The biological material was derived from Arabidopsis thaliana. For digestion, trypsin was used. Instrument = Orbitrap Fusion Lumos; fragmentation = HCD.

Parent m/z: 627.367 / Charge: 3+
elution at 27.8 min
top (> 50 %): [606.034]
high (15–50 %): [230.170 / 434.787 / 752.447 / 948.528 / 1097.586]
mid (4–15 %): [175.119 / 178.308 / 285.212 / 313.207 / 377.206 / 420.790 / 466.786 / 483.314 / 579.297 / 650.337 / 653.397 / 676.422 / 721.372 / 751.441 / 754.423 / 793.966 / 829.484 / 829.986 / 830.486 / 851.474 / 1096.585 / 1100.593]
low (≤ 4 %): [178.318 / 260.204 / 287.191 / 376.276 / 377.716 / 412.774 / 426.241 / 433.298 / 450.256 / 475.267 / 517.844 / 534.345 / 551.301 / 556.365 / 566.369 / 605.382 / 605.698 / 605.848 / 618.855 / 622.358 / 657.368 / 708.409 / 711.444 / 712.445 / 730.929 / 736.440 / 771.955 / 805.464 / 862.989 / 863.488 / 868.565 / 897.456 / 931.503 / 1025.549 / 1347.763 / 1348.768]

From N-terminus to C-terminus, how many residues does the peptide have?
Residues: 13.

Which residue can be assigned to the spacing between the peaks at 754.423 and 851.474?
The difference is 97.051, which corresponds to proline (P), residue mass 97.053.

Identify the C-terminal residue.
Arginine (R).

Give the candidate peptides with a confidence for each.
[TMT6plex]-M[Oxidation]PTK[TMT6plex]PPPPSQAVR
Certainty: firm
Also possible: none found

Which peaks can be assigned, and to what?
175.119 y1; 230.170 intact tag; 377.206 b1; 377.716 y7(2+); 426.241 y8(2+); 466.786 b4(2+); 556.365 PTK[TMT6plex] internal; 606.034 prec-CH4SO(3+); 653.397 y10(2+); 657.368 y6; 752.447 y12(2+); 754.423 y7; 851.474 y8; 868.565 b4-CH4SO; 931.503 y9-NH3; 948.528 y9
Another precursor seems to contribute: [TMT6plex]-GYEAATGK[TMT6plex], charge 2, m/z 627.86; its peaks: 376.276 y1; 433.298 y2; 450.256 b2; 534.345 y3; 579.297 b3; 605.382 y4; 650.337 b4; 676.422 y5; 721.372 b5; 805.464 y6